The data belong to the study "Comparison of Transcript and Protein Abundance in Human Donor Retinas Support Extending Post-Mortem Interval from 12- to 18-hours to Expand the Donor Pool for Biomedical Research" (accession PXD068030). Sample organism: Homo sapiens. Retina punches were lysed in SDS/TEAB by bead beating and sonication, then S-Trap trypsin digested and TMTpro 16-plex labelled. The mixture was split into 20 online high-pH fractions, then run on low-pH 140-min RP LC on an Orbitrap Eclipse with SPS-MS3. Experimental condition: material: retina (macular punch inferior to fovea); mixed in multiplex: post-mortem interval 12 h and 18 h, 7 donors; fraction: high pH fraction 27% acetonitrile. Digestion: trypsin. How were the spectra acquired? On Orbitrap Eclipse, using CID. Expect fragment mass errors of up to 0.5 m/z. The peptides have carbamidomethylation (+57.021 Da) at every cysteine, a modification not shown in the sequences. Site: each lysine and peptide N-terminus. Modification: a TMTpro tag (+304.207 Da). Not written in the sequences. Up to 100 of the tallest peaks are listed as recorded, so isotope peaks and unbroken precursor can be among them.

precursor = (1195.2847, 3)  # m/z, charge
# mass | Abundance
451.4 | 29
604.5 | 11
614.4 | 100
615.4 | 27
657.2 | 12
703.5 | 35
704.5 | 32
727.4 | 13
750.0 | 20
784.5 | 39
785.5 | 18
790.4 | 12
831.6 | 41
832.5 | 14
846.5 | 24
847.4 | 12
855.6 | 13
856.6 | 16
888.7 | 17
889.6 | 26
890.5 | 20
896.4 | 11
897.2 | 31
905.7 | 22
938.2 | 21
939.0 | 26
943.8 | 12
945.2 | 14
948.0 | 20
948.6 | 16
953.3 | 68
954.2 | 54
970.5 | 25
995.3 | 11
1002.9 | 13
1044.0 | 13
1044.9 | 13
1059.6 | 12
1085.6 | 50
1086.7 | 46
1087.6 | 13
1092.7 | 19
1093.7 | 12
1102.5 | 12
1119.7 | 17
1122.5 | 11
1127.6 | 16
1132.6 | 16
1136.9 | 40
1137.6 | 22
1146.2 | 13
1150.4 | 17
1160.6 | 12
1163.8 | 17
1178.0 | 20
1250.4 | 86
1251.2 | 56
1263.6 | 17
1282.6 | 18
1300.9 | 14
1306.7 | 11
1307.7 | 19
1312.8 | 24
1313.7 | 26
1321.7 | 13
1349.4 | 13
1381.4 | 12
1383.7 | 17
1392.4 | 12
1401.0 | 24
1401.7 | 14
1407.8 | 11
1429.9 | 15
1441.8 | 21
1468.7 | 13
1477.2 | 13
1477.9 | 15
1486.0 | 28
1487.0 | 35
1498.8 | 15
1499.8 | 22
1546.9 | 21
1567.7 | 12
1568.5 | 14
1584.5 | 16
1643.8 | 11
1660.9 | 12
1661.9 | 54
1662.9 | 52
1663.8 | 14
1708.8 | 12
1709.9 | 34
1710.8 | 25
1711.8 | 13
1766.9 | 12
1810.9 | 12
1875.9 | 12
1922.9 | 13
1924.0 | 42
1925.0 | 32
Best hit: ISVVWNDDSSSTLTIYN(deam)ANIDDAGIYK (55%); ISVVWN(deam)DDSSSTLTIYNANIDDAGIYK (30%)
The site of the modification is ambiguous.
Source protein: Neural cell adhesion molecule 1 (NCAM1, P13591); Protein positions: 69-95; Taxon: Homo sapiens; Measured neutral mass: 3582.832 Da
Annotated peaks for the leading candidate: [(614.4, "y2"), (1250.4, "b20++"), (1661.9, "y12"), (1662.9, "y12 iso1"), (1085.6, "y7"), (831.6, "y12++"), (1136.9, "b18++"), (784.5, "y4"), (703.5, "b4"), (451.4, "y1"), (1486.0, "b25++"), (615.4, "y2 iso1"), (889.6, "b5"), (970.5, "y6"), (1312.8, "y9"), (905.7, "b14++"), (750.0, "y11++"), (1307.7, "b21++"), (785.5, "y4 iso1"), (1383.7, "y10"), (1132.6, "y18++"), (1127.6, "b18-H2O++"), (1498.8, "y11"), (855.6, "y5"), (1044.0, "b16++"), (727.4, "y3"), (1875.9, "y14"), (1708.8, "b13"), (1643.8, "y12-H2O"), (1407.8, "b10"), (995.3, "y15++"), (896.4, "b14-H2O++"), (604.5, "b3")]